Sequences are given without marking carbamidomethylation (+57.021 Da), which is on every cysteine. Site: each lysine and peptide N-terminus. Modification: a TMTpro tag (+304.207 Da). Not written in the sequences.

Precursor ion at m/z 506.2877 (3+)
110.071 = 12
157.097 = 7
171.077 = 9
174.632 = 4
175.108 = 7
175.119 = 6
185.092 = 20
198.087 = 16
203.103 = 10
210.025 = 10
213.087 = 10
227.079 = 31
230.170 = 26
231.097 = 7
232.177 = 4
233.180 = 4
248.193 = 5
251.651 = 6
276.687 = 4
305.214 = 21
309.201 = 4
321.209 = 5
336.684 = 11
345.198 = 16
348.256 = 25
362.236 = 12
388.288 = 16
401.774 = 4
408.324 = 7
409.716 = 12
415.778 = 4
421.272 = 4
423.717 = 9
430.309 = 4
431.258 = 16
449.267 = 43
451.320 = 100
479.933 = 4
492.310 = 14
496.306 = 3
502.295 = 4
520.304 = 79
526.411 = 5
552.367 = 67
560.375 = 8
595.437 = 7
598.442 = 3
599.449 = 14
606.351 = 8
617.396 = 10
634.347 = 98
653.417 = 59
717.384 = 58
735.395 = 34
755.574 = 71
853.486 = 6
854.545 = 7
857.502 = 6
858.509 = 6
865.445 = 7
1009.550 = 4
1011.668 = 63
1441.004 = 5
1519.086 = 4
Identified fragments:
y1 451.320
y2 552.367
y2^2+ 276.687
y3 653.417
b1 362.236
b2 449.267
b3 520.304
b4 634.347
b5 735.395
b2-18 431.258
b3-18 502.295
b5-18 717.384
a2 421.272
a3 492.310
a4 606.351
internal-TT-28 175.108
internal-TT-18 185.092
internal-TT 203.103
internal-TE-18 213.087
internal-TE 231.097
intact tag 305.214
Match: GSANTETTK (0.99)
Modifications: only the fixed ones | Formula: C51[13C]14H111N13[15N]4O23 | Precursor mass error: +1.5 ppm | Cleavages seen: 8 of 8 | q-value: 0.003 | Source protein: Non-selective voltage-gated ion channel VDAC1 (Vdac1, Q9Z2L0) | Residues: 45-53 | Organism: Rattus norvegicus | Termini: one end was not made by the enzyme | Residues the ladder does not order: none

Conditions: Biological source: Rattus norvegicus. Conditions of this sample: material: primary neurons. Proteolytic enzyme: trypsin. The mass spectrometer used for acquisition was Orbitrap Exploris 480. These are deconvoluted peaks, so an ion of higher charge, the precursor included, can appear at its 1+ m/z.